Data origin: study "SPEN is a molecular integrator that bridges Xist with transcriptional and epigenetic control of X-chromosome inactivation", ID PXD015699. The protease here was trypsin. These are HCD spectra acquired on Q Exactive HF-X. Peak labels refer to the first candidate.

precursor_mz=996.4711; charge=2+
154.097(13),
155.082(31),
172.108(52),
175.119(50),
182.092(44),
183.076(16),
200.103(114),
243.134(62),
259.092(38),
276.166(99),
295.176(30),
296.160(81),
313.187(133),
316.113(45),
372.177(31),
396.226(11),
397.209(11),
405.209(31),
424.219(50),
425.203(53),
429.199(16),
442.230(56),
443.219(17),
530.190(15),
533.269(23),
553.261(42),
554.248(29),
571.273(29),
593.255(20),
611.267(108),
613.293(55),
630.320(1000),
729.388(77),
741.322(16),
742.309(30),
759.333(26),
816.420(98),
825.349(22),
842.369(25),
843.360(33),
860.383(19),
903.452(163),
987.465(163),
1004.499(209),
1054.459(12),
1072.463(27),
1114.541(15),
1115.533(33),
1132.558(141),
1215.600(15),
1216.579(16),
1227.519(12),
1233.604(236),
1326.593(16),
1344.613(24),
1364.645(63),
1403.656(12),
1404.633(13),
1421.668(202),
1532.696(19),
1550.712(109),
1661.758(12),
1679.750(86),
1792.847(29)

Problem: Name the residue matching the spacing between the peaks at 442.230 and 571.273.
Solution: Measured gap 129.043 versus residue mass 129.043: a match to glutamate (E).

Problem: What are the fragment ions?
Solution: a2 (172.108), y1 (175.119), b2-H2O (182.092), b2-NH3 (183.076), b2 (200.103), internal LE (243.134), internal EE (259.092), y2 (276.166), b3-H2O (295.176), b3-NH3 (296.160), b3 (313.187), internal EEG (316.113), internal LEE (372.177), y3 (405.209), b4-H2O (424.219), b4-NH3 (425.203), internal LEEG (429.199), b4 (442.230), y4 (533.269), b5-H2O (553.261), b5-NH3 (554.248), b5 (571.273), b6-NH3 (611.267), y5-NH3 (613.293), y5 (630.320), y6 (729.388), b7-H2O (741.322), b7-NH3 (742.309), b7 (759.333), y7 (816.420), b8-H2O (842.369), b8-NH3 (843.360), b8 (860.383), y8 (903.452), prec-H2O^2+ (987.465), y9 (1004.499), b10-NH3 (1072.463), y10-H2O (1114.541), y10-NH3 (1115.533), y10 (1132.558), y11-H2O (1215.600), y11-NH3 (1216.579), y11 (1233.604), b13-H2O (1344.613), y12 (1364.645), y13-H2O (1403.656), y13-NH3 (1404.633), y13 (1421.668), y14-H2O (1532.696), y14 (1550.712), y15 (1679.750), y16 (1792.847)

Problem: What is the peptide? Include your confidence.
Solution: QALEEGMTQTSSVPQETR, 99%

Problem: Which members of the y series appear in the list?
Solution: y1, y2, y3, y4, y5, y6, y7, y8, y9, y10, y11, y12, y13, y14, y15 and y16.

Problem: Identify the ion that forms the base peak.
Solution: The ion y5 gives the peak at m/z 630.320; it corresponds to the last 5 residues (PQETR), charge 1+.

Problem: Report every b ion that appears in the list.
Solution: b2, b3, b4, b5, b7 and b8.

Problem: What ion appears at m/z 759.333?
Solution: The peak at m/z 759.333 is the ion b7, which here means the first 7 residues (QALEEGM), charge 1+.